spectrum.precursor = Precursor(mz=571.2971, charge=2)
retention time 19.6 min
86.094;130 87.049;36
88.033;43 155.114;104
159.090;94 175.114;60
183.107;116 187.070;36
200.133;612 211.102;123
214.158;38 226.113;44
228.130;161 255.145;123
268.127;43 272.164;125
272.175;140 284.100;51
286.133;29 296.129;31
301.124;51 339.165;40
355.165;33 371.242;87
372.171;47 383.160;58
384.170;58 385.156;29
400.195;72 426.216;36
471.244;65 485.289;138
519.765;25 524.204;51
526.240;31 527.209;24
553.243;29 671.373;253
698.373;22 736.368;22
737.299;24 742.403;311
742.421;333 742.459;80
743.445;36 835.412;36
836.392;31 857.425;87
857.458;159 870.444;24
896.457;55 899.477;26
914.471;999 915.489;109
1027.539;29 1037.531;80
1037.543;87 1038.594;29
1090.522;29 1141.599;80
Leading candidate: NLGDAWNVPR - 0.99
Formula: C50H76N16O15; Mass error: +10.5 ppm; Backbone bonds with an ion: 9 of 9; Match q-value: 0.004; Stretches of unproven order: none
Marked peaks:
- y1+, 175.114
- y2+, 272.175
- y3+, 371.242
- y4+, 485.289
- y5+, 671.373
- y6+, 742.403
- y7+, 857.425
- y8+, 914.471
- y9+, 1027.539
- b2+, 228.130
- b4+, 400.195
- b8+, 870.444
- y2-NH3+, 255.145
- y8-H2O+, 896.457
- b2-NH3+, 211.102
- b3-NH3+, 268.127
- b4-NH3+, 383.160
- a2+, 200.133
- precursor+, 1141.599
- internal DA, 187.070
- internal AWN, 372.171
- internal AWNV, 471.244
- imm(L/I), 86.094
- imm(W), 159.090
- y8+ iso1, 915.489

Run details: The sample derives from Schistosoma haematobium. Experimental condition: run type: fraction series; strain: Egyptian strain; extract: OFFGEL fraction, trypsin digest; fraction: 8. Digestion: trypsin. Instrument used: TripleTOF 5600.